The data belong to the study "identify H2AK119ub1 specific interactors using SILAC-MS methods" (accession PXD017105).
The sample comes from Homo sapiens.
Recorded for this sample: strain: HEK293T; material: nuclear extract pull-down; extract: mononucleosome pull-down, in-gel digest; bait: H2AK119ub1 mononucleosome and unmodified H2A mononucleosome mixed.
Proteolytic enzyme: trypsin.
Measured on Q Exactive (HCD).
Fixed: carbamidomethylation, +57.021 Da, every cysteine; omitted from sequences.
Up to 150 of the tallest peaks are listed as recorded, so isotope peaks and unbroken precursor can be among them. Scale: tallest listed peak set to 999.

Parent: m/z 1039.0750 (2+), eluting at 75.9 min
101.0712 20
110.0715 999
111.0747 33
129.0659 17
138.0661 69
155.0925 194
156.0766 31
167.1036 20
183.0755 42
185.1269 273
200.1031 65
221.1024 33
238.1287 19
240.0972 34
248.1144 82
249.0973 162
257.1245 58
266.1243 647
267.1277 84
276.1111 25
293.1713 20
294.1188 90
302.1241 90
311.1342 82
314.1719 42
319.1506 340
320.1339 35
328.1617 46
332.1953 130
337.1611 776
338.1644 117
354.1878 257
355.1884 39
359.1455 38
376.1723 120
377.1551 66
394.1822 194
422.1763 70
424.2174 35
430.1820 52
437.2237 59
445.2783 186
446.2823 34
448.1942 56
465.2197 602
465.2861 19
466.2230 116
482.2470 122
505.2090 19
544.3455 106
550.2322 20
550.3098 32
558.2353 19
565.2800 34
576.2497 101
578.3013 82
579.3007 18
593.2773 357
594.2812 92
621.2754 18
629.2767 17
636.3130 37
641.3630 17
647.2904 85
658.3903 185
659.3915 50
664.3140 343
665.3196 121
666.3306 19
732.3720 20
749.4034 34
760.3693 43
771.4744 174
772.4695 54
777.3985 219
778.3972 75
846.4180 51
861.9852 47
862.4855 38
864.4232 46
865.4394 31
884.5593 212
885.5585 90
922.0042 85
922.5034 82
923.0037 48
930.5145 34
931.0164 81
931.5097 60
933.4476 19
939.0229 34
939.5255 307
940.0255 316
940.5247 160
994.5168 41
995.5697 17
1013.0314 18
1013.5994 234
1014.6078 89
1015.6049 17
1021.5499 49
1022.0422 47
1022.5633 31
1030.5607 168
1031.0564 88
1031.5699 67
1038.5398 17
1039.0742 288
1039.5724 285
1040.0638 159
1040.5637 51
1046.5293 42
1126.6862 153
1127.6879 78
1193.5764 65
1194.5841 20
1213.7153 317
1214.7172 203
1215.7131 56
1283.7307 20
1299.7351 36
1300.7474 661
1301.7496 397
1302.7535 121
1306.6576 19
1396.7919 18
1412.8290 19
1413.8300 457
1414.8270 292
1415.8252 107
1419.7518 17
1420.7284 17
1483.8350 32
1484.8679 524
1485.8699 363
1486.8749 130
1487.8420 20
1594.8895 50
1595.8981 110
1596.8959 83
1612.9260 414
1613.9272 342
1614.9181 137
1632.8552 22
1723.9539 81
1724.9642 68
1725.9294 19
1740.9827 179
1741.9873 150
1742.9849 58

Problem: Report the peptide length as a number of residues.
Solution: 18 residues.

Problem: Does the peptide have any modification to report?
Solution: Yes, the peptide has a heavy SILAC label on R18.

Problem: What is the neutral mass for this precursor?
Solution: Result 2076.135 Da; calc: (m/z − 1.00728) × 2.

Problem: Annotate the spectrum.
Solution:
| m/z | ion |
|---|---|
| 185.1269 | y1 |
| 332.1953 | y2 |
| 445.2783 | y3 |
| 544.3455 | y4 |
| 658.3903 | y5 |
| 771.4744 | y6 |
| 884.5593 | y7 |
| 1013.5994 | y8 |
| 1126.6862 | y9 |
| 1213.7153 | y10 |
| 1300.7474 | y11 |
| 1413.8300 | y12 |
| 1484.8679 | y13 |
| 1612.9260 | y14 |
| 1740.9827 | y15 |
| 939.5255 | y16 2+ |
| 200.1031 | b2 |
| 337.1611 | b3 |
| 465.2197 | b4 |
| 593.2773 | b5 |
| 664.3140 | b6 |
| 777.3985 | b7 |
| 864.4232 | b8 |
| 1419.7518 | b13 |
| 1632.8552 | b15 |
| 641.3630 | y5-NH3 |
| 1283.7307 | y11-NH3 |
| 1396.7919 | y12-NH3 |
| 1595.8981 | y14-NH3 |
| 1723.9539 | y15-NH3 |
| 861.9852 | y15-H2O 2+ |
| 930.5145 | y16-H2O 2+ |
| 931.0164 | y16-NH3 2+ |
| 183.0755 | b2-NH3 |
| 319.1506 | b3-H2O |
| 320.1339 | b3-NH3 |
| 448.1942 | b4-NH3 |
| 576.2497 | b5-NH3 |
| 647.2904 | b6-NH3 |
| 760.3693 | b7-NH3 |
| 846.4180 | b8-H2O |
| 933.4476 | b9-H2O |
| 1046.5293 | b10-H2O |
| 437.2237 | a4 |
| 565.2800 | a5 |
| 749.4034 | a7 |
| 1030.5607 | precursor-NH3 2+ |
| 1039.0742 | precursor 2+ |
| 238.1287 | int(QH-CO) |
| 257.1245 | int(QQ) |
| 266.1243 | int(QH) |
| 328.1617 | int(QQA) |
| 394.1822 | int(QHQ) |
| 101.0712 | Imm-Q |
| 110.0715 | Imm-H |
| 111.0747 | Imm-H M+1 |
| 267.1277 | int(QH) M+1 |
| 338.1644 | b3 M+1 |
| 446.2823 | y3 M+1 |
| 466.2230 | b4 M+1 |
| 594.2812 | b5 M+1 |
| 659.3915 | y5 M+1 |
| 665.3196 | b6 M+1 |
| 778.3972 | b7 M+1 |
| 862.4855 | y15-H2O 2+ M+1 |
| 885.5585 | y7 M+1 |
| 931.5097 | y16-NH3 2+ M+1 |
| 940.0255 | y16 2+ M+1 |
| 940.5247 | y16 2+ M+2 |
| 1014.6078 | y8 M+1 |
| 1015.6049 | y8 M+2 |
| 1031.0564 | precursor-NH3 2+ M+1 |
| 1039.5724 | precursor 2+ M+1 |
| 1127.6879 | y9 M+1 |
| 1214.7172 | y10 M+1 |
| 1215.7131 | y10 M+2 |
| 1301.7496 | y11 M+1 |
| 1302.7535 | y11 M+2 |
| 1414.8270 | y12 M+1 |
| 1415.8252 | y12 M+2 |
| 1485.8699 | y13 M+1 |
| 1486.8749 | y13 M+2 |
| 1596.8959 | y14-NH3 M+1 |
| 1613.9272 | y14 M+1 |
| 1614.9181 | y14 M+2 |
| 1724.9642 | y15-NH3 M+1 |
| 1741.9873 | y15 M+1 |
| 1742.9849 | y15 M+2 |

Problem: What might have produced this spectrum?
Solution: AQHQQALSSLELLNVLFR(+10.01) [99%]

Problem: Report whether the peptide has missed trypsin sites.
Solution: No missed cleavages.